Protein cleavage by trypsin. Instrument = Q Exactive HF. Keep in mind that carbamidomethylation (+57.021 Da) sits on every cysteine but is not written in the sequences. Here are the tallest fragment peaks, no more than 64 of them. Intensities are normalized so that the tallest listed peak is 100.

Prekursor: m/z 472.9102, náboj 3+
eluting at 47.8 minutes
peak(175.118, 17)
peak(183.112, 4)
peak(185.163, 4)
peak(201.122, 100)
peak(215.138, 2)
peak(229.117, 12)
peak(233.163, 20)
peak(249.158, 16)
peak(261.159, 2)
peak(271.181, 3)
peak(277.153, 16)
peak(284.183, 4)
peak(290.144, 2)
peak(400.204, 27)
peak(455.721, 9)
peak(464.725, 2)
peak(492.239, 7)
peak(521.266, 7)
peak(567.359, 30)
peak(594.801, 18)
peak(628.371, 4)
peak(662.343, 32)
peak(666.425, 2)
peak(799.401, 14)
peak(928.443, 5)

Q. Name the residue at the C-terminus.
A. The residue is arginine (R).

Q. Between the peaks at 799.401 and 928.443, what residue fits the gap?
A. Here the gap is 129.042, a match for glutamine (Q) with deamidation with its residue mass of 129.043.

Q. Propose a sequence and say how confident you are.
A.
  DLFIQ(+0.98)HGLTTN(+0.98)R [very high]

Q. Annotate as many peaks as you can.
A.
y1	175.118
a2	201.122
int. LT	215.138
b2	229.117
int. LF-CO	233.163
int. LF	261.159
y2	290.144
y7 2+	400.204
y8-H2O 2+	455.721
y8 2+	464.725
y4	492.239
y9 2+	521.266
y10 2+	594.801
y6	662.343
y7	799.401
y8	928.443